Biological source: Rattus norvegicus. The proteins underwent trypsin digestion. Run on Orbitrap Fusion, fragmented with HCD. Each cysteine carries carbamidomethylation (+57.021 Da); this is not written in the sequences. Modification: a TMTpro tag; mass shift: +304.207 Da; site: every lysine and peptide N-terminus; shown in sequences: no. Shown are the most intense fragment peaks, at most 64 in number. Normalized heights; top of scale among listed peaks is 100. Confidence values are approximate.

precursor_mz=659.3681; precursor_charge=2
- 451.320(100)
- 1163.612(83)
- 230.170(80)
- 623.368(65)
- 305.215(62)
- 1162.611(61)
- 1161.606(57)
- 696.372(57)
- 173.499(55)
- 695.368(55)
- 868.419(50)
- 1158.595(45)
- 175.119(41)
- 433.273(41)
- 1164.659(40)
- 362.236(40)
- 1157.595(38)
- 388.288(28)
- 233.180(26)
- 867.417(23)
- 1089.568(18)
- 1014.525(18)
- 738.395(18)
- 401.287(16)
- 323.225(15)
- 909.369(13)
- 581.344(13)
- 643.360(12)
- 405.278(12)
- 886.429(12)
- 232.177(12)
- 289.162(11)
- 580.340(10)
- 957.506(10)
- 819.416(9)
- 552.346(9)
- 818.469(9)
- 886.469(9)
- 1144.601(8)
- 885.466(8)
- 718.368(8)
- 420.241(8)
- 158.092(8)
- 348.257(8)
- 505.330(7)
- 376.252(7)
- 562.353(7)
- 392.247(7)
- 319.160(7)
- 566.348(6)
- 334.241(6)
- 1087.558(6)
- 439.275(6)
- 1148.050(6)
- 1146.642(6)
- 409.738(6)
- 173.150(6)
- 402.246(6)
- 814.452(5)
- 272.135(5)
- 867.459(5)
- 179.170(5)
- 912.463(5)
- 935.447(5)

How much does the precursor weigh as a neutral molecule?
Computed: 1316.722 Da. Method: (m/z − 1.00728) × 2.

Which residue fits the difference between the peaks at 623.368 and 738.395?
The gap comes to 115.027. The residue that fits is aspartate (D), residue mass 115.027.

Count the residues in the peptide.
7 residues long.

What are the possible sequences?
  GAFDGDK - almost certain

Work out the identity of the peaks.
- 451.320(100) [y(1)]
- 1163.612(83) [?]
- 230.170(80) [?]
- 623.368(65) [y(3)]
- 305.215(62) [tag ion]
- 1162.611(61) [?]
- 1161.606(57) [?]
- 696.372(57) [?]
- 173.499(55) [?]
- 695.368(55) [b(4)]
- 868.419(50) [?]
- 1158.595(45) [?]
- 175.119(41) [?]
- 433.273(41) [b(2)]
- 1164.659(40) [?]
- 362.236(40) [b(1)]
- 1157.595(38) [?]
- 388.288(28) [?]
- 233.180(26) [?]
- 867.417(23) [b(6)]
- 1089.568(18) [?]
- 1014.525(18) [?]
- 738.395(18) [y(4)]
- 401.287(16) [?]
- 323.225(15) [?]
- 909.369(13) [?]
- 581.344(13) [?]
- 643.360(12) [?]
- 405.278(12) [a(2)]
- 886.429(12) [?]
- 232.177(12) [?]
- 289.162(11) [?]
- 580.340(10) [b(3)]
- 957.506(10) [?]
- 819.416(9) [?]
- 552.346(9) [a(3)]
- 818.469(9) [?]
- 886.469(9) [y(5) 13C]
- 1144.601(8) [?]
- 885.466(8) [y(5)]
- 718.368(8) [?]
- 420.241(8) [?]
- 158.092(8) [?]
- 348.257(8) [?]
- 505.330(7) [?]
- 376.252(7) [?]
- 562.353(7) [?]
- 392.247(7) [?]
- 319.160(7) [?]
- 566.348(6) [y(2)]
- 334.241(6) [a(1)]
- 1087.558(6) [?]
- 439.275(6) [?]
- 1148.050(6) [?]
- 1146.642(6) [?]
- 409.738(6) [?]
- 173.150(6) [?]
- 402.246(6) [?]
- 814.452(5) [?]
- 272.135(5) [?]
- 867.459(5) [y(5)-18]
- 179.170(5) [?]
- 912.463(5) [?]
- 935.447(5) [?]